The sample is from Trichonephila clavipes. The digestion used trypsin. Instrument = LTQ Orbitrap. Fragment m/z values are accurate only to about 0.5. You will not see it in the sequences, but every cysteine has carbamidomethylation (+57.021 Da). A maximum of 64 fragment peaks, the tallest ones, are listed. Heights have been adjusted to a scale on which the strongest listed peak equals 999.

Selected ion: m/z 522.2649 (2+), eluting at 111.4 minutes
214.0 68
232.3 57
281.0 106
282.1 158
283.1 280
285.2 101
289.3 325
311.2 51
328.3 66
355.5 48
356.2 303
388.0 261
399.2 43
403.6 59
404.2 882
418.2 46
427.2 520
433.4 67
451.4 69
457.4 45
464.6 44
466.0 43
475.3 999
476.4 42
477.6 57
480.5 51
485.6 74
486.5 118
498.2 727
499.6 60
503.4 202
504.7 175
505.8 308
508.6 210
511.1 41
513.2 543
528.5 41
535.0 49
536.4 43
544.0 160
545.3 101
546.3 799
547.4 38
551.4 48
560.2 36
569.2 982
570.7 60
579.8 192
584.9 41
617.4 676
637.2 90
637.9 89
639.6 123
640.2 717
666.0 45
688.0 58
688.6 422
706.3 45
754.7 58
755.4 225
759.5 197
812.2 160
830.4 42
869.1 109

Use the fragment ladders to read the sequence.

The precursor at m/z 522.2649, charge 2+, has a neutral mass of 1042.515 Da.

y ladder from the C-terminus, baseline water + proton = 19.018:
y2 232.3: +213.3 = a gap that could be G + R, or N + V
y3 289.3: +57.0 = G
y4 404.2: +114.9 = D
y5 475.3: +71.1 = A
y6 546.3: +71.0 = A
y7 617.4: +71.1 = A
y8 688.6: +71.2 = A
y9 759.5: +70.9 = A
y10 830.4: +70.9 = A
Last y ion to MH+: 213.1 = a gap that could be G + R, or N + V

b ions read from the N-terminal end; the starting point is a proton (1.007):
b(n) 285.2: +284.2 = a gap that could be F + H, or H + M(+15.99), or K/Q + R
b(n) 356.2: +71.0 = A
b(n) 427.2: +71.0 = A
b(n) 498.2: +71.0 = A
b(n) 569.2: +71.0 = A
b(n) 640.2: +71.0 = A
b(n) 755.4: +115.2 = D
The last b ion falls 270.1 short of MH+ minus water, which corresponds to a gap that could be N + R

Result: (213.1 Da)AAAAAADG(213.3 Da), incomplete where a mass is shown.

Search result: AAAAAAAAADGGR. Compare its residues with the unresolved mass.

- AAA: calculated 213.111, observed 213.1
- GR: calculated 213.123, observed 213.3
Its calculated mass is 1042.516 Da, and the precursor gives 1042.515.

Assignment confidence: 0.99
Assigned peaks: 232.3 [y2], 289.3 [y3], 404.2 [y4], 475.3 [y5], 546.3 [y6], 617.4 [y7], 688.6 [y8], 759.5 [y9], 830.4 [y10], 285.2 [b4], 356.2 [b5], 427.2 [b6], 498.2 [b7], 569.2 [b8], 640.2 [b9], 755.4 [b10], 551.4 [b8-H2O], 328.3 [a5], 399.2 [a6], 513.2 [precursor-H2O++], 476.4 [y5 M+1], 547.4 [y6 M+1]